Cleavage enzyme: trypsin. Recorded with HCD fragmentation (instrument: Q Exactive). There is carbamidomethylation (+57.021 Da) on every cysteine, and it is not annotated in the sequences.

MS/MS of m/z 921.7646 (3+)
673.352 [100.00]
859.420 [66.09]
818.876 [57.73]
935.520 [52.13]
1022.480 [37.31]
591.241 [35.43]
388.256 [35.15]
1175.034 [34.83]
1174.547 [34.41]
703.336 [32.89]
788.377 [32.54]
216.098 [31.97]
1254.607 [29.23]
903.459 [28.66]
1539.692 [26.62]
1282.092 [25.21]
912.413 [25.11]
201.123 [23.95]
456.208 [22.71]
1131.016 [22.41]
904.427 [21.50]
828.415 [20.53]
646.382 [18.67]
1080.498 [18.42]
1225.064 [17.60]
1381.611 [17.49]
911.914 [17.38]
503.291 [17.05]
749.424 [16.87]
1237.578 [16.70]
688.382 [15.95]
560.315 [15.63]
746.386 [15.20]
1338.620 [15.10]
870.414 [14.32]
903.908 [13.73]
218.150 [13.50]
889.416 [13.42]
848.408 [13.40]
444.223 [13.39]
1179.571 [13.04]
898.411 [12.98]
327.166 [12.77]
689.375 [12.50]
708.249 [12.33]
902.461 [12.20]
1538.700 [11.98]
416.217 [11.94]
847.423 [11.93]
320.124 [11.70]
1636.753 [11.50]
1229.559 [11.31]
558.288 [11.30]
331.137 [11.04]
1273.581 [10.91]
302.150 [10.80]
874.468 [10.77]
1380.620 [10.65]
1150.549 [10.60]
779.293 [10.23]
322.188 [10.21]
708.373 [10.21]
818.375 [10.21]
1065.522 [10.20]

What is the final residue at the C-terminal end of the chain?
Lysine, i.e. K.

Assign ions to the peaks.
* 218.150 = y2+ +AK
* 673.352 = y7+
* 788.377 = y8+ +D
* 859.420 = y9+ +A
* 1022.480 = y10+ +Y
* 1150.549 = y11+ +Q
* 1237.578 = y12+ +S
* 1338.620 = y13+ +T
* 870.414 = y16++ +HTY
* 1080.498 = y20++
* 1131.016 = y21++ +T
* 1174.547 = y22++ +S
* 1225.064 = y23++ +T
* 1282.092 = y24++ +N
* 201.123 = b2+ +VT
* 416.217 = b4+ +NT
* 1273.581 = b24++
* 558.288 = y6-H2O+
* 327.166 = PATG internal
* 456.208 = PATGE internal

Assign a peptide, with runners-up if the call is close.
1) VTNTSTGYLSHTYTSQYADPATGEAK (99%)

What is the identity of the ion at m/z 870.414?
The peak at m/z 870.414 belongs to y16++, i.e. the last 16 residues (HTYTSQYADPATGEAK), charge 2+.